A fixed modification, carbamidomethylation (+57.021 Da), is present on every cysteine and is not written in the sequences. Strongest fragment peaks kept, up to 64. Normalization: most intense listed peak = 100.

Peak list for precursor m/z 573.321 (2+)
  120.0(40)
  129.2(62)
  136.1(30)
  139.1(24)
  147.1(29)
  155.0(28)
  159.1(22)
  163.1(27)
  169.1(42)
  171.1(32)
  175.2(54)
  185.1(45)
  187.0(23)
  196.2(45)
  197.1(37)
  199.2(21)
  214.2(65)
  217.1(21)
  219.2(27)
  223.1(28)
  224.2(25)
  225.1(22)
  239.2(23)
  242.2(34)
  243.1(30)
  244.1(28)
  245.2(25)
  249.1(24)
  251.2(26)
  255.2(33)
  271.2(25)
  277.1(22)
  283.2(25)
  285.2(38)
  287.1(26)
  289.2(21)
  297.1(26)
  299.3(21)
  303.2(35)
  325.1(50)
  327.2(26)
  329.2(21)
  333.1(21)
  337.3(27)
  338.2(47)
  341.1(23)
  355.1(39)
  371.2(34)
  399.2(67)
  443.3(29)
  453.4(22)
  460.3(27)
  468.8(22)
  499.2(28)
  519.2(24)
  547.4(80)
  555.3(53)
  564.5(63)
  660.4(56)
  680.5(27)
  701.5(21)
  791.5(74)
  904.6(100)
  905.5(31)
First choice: QILMISGIDR (99%)
Modified residues: none; Calculated mass: 1144.6274 Da; Matched intensity: 34%; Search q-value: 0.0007; Protein: Aspartate--tRNA ligase (aspS, P57401); Location: 199-208; Measured neutral mass: 1144.627 Da; Order taken from the database: Q1-I2, G7-D9
Fragment ions: y1+ = 175.2 | a2+ = 214.2 | b2+ = 242.2 | a3+ = 327.2 | b3-H2O+ = 337.3 | b3-NH3+ = 338.2 | b3+ = 355.1 | y4-NH3+ = 443.3 | y4+ = 460.3 | y5+ = 547.4 | precursor-H2O++ = 564.5 | y6+ = 660.4 | y7+ = 791.5 | y8+ = 904.6 | y8+ isotope = 905.5

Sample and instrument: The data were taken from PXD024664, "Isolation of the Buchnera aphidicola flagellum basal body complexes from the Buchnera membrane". In terms of species, the sample is from Buchnera aphidicola str. APS (Acyrthosiphon pisum). Tests a procedure to isolate flagellum basal body complexes from the membrane of the aphid endosymbiont Buchnera aphidicola. Samples were taken at five successive purification steps (lysate, pH 10, first spin, third spin, final pellet) and analysed by proteomics to follow the enrichment of flagellum-related proteins. Conditions of this sample: strain: APS (symbiont of Acyrthosiphon pisum); material: Buchnera cells isolated from pea aphids; host: Acyrthosiphon pisum line LSR1, 4th instar. Proteins were digested with trypsin. Which instrument? Orbitrap Fusion. Fragment m/z values are accurate only to about 0.5.